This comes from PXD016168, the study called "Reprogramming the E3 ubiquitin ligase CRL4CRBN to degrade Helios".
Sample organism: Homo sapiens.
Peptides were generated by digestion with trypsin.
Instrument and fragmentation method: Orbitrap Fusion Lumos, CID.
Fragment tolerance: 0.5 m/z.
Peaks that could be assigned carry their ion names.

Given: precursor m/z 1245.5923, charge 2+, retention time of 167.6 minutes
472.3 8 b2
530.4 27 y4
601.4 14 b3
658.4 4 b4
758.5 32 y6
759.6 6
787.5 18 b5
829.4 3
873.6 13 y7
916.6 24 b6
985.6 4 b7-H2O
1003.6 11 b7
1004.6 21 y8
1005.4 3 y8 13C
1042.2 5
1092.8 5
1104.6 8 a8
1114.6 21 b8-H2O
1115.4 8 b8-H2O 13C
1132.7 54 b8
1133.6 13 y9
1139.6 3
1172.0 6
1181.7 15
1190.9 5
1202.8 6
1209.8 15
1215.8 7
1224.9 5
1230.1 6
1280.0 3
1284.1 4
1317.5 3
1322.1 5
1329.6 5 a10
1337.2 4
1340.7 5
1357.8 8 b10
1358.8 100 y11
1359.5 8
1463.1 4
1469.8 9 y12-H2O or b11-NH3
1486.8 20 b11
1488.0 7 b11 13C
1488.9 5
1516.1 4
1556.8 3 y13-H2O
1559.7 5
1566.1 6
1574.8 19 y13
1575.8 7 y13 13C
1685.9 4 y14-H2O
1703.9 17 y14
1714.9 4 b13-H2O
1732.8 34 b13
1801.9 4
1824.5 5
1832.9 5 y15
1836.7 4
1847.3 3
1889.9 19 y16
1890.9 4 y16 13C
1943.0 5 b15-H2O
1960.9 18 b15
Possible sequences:
- (tmt)-ELEGEESEPQEMDIDEILR 99%
Modified residues: a TMT 6/10/11-plex tag on the N-terminus; Molecular formula: C101[13C]4H169N24[15N]O42S; Theoretical neutral mass: 2489.1682 Da; Mass error: +0.7 ppm; Explained intensity: 78%; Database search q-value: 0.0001; From protein: Chromodomain-helicase-DNA-binding protein 2 (CHD2, O14647); Organism: Homo sapiens; Neutral mass: 2489.170 Da